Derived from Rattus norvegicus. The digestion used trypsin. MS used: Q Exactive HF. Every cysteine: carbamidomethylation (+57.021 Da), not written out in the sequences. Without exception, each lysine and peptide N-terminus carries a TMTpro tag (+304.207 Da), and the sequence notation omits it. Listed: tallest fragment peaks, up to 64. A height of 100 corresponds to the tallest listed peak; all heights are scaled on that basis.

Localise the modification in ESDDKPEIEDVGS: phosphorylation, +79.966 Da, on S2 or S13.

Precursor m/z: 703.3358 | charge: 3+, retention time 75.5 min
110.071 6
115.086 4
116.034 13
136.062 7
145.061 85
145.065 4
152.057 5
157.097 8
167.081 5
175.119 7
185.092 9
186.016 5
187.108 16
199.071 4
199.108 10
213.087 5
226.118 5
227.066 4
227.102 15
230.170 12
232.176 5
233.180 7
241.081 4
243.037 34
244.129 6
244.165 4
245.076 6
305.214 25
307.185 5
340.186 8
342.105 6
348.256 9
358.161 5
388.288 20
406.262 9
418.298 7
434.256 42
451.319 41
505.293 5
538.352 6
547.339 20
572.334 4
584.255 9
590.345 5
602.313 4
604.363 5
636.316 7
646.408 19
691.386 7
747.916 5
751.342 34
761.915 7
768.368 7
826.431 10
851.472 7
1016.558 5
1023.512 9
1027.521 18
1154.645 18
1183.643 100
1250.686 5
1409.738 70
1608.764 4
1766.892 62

Modified at S13: ESDDKPEIEDVGS[+79.9663]. The assignment to S13 agrees with b5+ at 1183.643, b7+ at 1409.738 and b10+ at 1766.892, while the assignment to S2 does not.

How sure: almost certain, 99%
Peaks accounted for: 145.061 is y2-H3PO4+ | 157.097 is int VG | 186.016 is y1+ | 199.108 is int PE-CO | 227.066 is int ED-H2O | 227.102 is int PE | 243.037 is y2+ | 244.129 is y3-H3PO4+ | 245.076 is int ED | 305.214 is tag ion | 340.186 is int PEI | 342.105 is y3+ | 358.161 is int IED | 406.262 is a1+ | 434.256 is b1+ | 584.255 is int PEIED | 636.316 is b3+ | 751.342 is b4+ | 761.915 is b8++ | 826.431 is b9++ | 1183.643 is b5+ | 1409.738 is b7+ | 1766.892 is b10+